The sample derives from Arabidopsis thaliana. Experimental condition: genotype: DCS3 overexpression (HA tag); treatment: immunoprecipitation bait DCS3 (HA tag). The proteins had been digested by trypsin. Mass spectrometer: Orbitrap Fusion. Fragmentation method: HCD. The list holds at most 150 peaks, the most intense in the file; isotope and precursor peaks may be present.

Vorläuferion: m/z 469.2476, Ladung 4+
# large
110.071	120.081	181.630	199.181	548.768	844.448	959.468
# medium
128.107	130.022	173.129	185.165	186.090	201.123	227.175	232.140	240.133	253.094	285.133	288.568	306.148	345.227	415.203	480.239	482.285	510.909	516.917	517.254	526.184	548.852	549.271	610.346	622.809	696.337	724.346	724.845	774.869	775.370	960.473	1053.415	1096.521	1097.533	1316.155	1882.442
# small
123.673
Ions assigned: 232.140 y2, 345.227 y3, 482.285 y4, 610.346 y5, 844.448 y7, 959.468 y8, 480.239 y8(2+), 1096.521 y9, 548.768 y9(2+), 415.203 y10(3+), 724.346 y12(2+), 774.869 y13(2+), 516.917 y13(3+), 227.175 b2, 199.181 a2, 173.129 internal-VT-CO, 201.123 internal-VT, 253.094 internal-HD, 285.133 internal-FH, 306.148 internal-TGF, 110.071 Imm-H, 120.081 Imm-F, 517.254 y13(3+)+i, 549.271 y9(2+)+i, 724.845 y12(2+)+i, 775.370 y13(2+)+i, 960.473 y8+i, 1097.533 y9+i
Proposed peptide: ILVTGFFHDSFQHLGR (prob. 0.99)
Formula: C88H128N24O22
Calculated monoisotopic mass: 1872.9635 Da
Error: -1.2 ppm
Explained intensity: 77%
Cleavages seen: 11 of 15
Order taken from the database: G5-F6, S10-F11, G15-R16